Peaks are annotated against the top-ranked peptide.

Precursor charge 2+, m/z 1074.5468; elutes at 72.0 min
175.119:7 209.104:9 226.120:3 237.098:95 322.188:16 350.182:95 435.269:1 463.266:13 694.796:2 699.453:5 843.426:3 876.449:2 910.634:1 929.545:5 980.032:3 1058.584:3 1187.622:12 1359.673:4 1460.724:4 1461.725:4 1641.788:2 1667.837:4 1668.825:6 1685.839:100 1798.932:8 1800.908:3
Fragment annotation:
175.119  y1
699.453  y7
929.545  y9
1058.584  y10
1187.622  y11
1359.673  y13
1460.724  y14
1685.839  y16
843.426  y16^2+
1798.932  y17
237.098  b2
350.182  b3
463.266  b4
1667.837  y16-H2O
1668.825  y16-NH3
209.104  a2
322.188  a3
435.269  a4
226.120  int PQ
1461.725  y14 isotope
Best match: (ac)-GHLIPQTGDEETELGLAAVR
Assignment confidence: very high, 99%
Modifications: acetylation on the N-terminus
Molecular formula: C92H150N26O33
Calculated monoisotopic mass: 2147.0859 Da
Explained intensity: 96%
Backbone bonds with an ion: 10 of 19
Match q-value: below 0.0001
From protein: Indole glucosinolate O-methyltransferase 5 (IGMT5, Q9SRD4)
Residues: 2-21
Species: Arabidopsis thaliana

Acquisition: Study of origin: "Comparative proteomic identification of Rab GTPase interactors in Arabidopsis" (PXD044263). Species: Arabidopsis thaliana. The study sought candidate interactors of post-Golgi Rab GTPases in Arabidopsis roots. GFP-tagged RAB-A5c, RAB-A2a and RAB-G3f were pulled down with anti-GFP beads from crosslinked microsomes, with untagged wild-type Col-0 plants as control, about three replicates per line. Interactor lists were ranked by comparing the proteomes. The sample: strain: Col-0; material: roots; treatment: naphthyl acetic acid; dose: 5 µM; time: 3 days after treatment (17 days growth); medium: 0.3x Murashige and Skoog, 1% sucrose, liquid; extract: anti-GFP co-immunoprecipitation of crosslinked microsomes. Digest: trypsin. Acquired on Q Exactive.